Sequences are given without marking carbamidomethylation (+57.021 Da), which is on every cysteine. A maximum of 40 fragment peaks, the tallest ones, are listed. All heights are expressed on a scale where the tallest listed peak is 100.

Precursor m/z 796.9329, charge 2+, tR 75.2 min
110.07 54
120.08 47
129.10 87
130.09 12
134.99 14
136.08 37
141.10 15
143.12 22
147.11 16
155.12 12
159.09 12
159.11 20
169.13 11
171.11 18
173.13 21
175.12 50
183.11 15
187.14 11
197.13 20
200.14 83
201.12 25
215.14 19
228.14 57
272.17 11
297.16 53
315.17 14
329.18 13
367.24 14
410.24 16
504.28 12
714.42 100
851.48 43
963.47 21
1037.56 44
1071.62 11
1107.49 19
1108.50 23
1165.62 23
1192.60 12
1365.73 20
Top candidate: NISIQWHPLSLER, secure, 99%
PTMs: none
Molecular formula: C72H113N21O20
Calculated monoisotopic mass: 1591.8471 Da
Intensity explained: 58%
From protein: Nitrite oxidoreductase subunit C (nrxC, Q1PZD4)
Peak assignments: 110.07 (imm H) | 159.09 (imm W) | 173.13 (internal IS-CO) | 175.12 (y1) | 183.11 (internal IS-H2O) | 200.14 (a2) | 201.12 (internal IS) | 228.14 (b2) | 297.16 (b3-H2O) | 315.17 (b3) | 329.18 (internal SIQ) | 410.24 (b4-H2O) | 504.28 (y4) | 714.42 (y6) | 851.48 (y7) | 1037.56 (y8) | 1165.62 (y9) | 1365.73 (y11)

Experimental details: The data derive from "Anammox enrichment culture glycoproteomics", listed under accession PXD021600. Species in the dataset: Candidatus Kuenenia stuttgartensis and Candidatus Brocadia sapporoensis. Conditions of this sample: material: enrichment culture biomass. The sample was digested using trypsin. The fragmentation method was HCD, and the measurements were made on Q Exactive.